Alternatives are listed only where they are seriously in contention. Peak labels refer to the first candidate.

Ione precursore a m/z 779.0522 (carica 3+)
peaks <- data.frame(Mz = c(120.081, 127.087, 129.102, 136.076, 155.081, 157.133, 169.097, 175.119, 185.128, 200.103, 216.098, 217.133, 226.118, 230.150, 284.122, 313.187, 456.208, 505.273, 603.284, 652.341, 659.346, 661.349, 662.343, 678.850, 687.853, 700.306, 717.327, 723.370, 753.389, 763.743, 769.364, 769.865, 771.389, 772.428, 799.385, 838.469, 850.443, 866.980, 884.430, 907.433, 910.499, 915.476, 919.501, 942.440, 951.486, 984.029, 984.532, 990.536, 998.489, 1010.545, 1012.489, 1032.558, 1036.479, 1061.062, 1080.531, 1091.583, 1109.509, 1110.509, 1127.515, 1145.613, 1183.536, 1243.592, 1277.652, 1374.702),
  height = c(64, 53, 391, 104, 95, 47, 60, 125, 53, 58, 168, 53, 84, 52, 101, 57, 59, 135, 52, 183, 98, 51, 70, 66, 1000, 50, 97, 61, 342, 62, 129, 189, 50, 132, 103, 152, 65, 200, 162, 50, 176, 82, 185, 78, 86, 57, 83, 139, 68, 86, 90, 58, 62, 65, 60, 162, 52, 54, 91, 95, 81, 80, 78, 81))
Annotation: 120.081 = imm. F, 175.119 = y1, 284.122 = internal-EGP, 505.273 = y5, 652.341 = y6, 753.389 = y7, 884.430 = y8, 907.433 = b16-NH3 2+, 998.489 = b9, 1012.489 = y9, 1109.509 = y10-H2O, 1110.509 = y10-H2O isotope, 1127.515 = y10
Peptide call: LTKPWEGEGPLDQMTFSTAAR (90%)
Elemental formula: C103H159N27O33S
Precursor error: +1.4 ppm
Cleavages seen: 8 of 20
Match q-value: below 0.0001
Probable second peptide in the scan: LAPGETAFINDIAAR (2+), giving 185.128 = b2, 659.346 = y6, 772.428 = y7, 919.501 = y8, 990.536 = y9, 1091.583 = y10, 1277.652 = y12, 1374.702 = y13

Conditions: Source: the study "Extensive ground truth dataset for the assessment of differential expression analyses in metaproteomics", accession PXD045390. Proteolytic enzyme: trypsin. Precursors were fragmented using HCD; instrument: Orbitrap Exploris 480.